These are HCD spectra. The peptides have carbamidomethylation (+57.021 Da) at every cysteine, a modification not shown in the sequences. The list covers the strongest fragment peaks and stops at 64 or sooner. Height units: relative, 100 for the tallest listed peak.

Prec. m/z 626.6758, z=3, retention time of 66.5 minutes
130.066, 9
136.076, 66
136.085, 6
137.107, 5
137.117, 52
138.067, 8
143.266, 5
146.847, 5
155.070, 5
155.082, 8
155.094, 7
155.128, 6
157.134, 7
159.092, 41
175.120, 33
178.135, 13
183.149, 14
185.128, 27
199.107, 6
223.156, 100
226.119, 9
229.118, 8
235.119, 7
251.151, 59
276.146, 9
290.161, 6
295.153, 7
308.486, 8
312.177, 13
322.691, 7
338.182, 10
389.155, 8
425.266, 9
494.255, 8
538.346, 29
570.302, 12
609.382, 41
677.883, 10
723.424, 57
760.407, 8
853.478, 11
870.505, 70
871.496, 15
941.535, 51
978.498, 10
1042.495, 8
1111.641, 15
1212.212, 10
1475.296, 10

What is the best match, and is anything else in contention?
- HISWKDGLAFNALIHR: 99%

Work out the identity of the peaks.
175.12: y_1 +R | 312.18: y_2 +H | 425.27: y_3 +I | 538.35: y_4 +L | 609.38: y_5 +A | 723.42: y_6 +N | 870.51: y_7 +F | 941.54: y_8 +A | 1111.64: y_10 +GL | 677.88: y_12++ +KD | 251.15: b_2 +HI | 338.18: b_3 +S | 295.15: y_2-NH3 | 853.48: y_7-NH3 | 223.16: a_2 | 157.13: internal-LA-CO | 185.13: internal-LA | 159.09: imm. W

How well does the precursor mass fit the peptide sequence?
Theoretical m/z 626.6760; mass error -0.2 ppm.

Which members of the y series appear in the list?
y1, y2, y3, y4, y5, y6, y7, y8, y10 and y12.